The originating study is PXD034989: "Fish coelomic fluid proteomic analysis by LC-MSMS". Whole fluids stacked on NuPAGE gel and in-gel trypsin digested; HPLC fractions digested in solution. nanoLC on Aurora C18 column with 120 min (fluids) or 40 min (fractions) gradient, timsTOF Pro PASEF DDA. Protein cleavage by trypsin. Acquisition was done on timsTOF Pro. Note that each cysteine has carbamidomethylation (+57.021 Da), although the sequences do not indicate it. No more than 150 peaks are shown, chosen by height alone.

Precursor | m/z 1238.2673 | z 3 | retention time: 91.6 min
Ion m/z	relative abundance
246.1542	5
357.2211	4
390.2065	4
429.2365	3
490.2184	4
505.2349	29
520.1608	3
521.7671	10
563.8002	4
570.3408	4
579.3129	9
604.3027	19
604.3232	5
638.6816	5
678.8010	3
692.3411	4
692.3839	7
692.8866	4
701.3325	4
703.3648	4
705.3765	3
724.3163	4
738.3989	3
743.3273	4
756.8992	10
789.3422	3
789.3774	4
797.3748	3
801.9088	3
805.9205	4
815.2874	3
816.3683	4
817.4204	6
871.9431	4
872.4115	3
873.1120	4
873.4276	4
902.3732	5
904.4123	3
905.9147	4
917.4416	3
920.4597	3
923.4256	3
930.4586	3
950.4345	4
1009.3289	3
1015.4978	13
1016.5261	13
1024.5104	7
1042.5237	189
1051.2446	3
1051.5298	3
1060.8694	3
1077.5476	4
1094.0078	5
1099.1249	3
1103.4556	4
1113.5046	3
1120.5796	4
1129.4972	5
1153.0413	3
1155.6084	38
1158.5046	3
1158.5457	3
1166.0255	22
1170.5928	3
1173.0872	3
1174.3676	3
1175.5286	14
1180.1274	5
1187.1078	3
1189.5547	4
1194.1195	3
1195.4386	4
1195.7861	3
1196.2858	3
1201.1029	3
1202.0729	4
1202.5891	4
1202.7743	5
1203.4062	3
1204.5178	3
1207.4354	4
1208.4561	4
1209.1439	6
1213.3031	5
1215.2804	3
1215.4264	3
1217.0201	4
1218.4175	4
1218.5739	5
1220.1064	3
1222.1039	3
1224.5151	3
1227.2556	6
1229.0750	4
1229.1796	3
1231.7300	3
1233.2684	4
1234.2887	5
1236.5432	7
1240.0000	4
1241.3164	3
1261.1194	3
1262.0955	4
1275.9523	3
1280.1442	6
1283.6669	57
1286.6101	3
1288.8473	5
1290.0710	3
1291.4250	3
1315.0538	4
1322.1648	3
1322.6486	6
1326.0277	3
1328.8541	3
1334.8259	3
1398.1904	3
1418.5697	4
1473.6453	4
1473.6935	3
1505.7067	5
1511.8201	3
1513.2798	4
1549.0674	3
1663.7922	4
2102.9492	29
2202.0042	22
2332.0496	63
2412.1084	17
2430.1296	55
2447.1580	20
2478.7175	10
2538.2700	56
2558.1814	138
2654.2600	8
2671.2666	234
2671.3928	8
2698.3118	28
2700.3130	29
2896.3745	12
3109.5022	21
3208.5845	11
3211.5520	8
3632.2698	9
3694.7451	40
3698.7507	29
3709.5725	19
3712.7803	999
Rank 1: SHTYNWLLCPTGEALTEEVEVQLPQNVVDGSAR, fairly confident, 90%
Calculated monoisotopic mass: 3711.7839 Da | Precursor mass error: -1.0 ppm | Cleavages seen: 17 of 32 | Measured neutral mass: 3711.780 Da
Fragment annotation:
- 246.1542: y2
- 390.2065: y4
- 505.2349: y5
- 604.3027: y6
- 703.3648: y7
- 817.4204: y8
- 1042.5237: y10
- 521.7671: y10++
- 1155.6084: y11
- 1283.6669: y12
- 805.9205: y15++
- 1077.5476: y20++
- 1170.5928: y22++
- 2538.2700: y24
- 2698.3118: y25
- 1015.4978: b8
- 1175.5286: b9
- 872.4115: b15++
- 2102.9492: b18
- 2202.0042: b19
- 1166.0255: b20++
- 2430.1296: b21
- 2558.1814: b22
- 2671.2666: b23
- 2896.3745: b25
- 1505.7067: b26++
- 3109.5022: b27
- 3208.5845: b28
- 1024.5104: y10-H2O
- 1261.1194: y24-NH3++
- 1158.5046: b9-NH3
- 678.8010: b11-NH3++
- 2412.1084: b21-H2O
- 2654.2600: b23-NH3
- 3712.7803: precursor